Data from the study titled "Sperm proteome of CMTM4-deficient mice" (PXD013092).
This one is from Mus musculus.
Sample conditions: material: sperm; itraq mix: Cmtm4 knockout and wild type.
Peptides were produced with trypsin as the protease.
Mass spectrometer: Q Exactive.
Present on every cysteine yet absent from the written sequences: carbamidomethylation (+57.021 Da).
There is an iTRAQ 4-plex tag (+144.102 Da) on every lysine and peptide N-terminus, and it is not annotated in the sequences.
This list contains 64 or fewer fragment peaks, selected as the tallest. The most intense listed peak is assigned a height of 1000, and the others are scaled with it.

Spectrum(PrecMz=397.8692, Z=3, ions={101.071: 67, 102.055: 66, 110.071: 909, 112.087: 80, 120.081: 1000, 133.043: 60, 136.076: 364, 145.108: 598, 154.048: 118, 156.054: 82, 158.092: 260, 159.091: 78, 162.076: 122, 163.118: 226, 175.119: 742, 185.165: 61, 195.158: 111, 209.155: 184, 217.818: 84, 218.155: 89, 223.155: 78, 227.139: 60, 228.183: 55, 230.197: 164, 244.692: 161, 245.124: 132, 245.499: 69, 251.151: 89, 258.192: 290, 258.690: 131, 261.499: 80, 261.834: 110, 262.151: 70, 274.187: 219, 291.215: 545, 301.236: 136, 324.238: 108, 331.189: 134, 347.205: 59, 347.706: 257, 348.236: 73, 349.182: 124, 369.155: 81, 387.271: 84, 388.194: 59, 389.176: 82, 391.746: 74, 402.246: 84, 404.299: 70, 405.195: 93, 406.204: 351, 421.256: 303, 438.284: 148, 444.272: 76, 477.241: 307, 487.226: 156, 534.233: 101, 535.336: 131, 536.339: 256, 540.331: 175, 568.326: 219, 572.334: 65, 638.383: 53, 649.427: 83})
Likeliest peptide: IYFM[Oxidation]AGSSR
How sure: 0.99
Modifications: oxidation on M4; Molecular formula: C50[13C]3H82N13[15N]O15S; Precursor mass error: -1.5 ppm; Share of listed intensity explained: 46%; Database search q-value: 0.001; Protein's organism: Mus musculus; Neutral mass: 1190.586 Da
Assignments:
175.119,y1
262.151,y2
349.182,y3
406.204,y4
477.241,y5
258.192,b1
421.256,b2
568.326,b3
158.092,y1-17
245.124,y2-17
388.194,y4-18
389.176,y4-17
230.197,a1
540.331,a3
112.087,imm(R-17)
120.081,imm(F)
136.076,imm(Y)
145.108,tag ion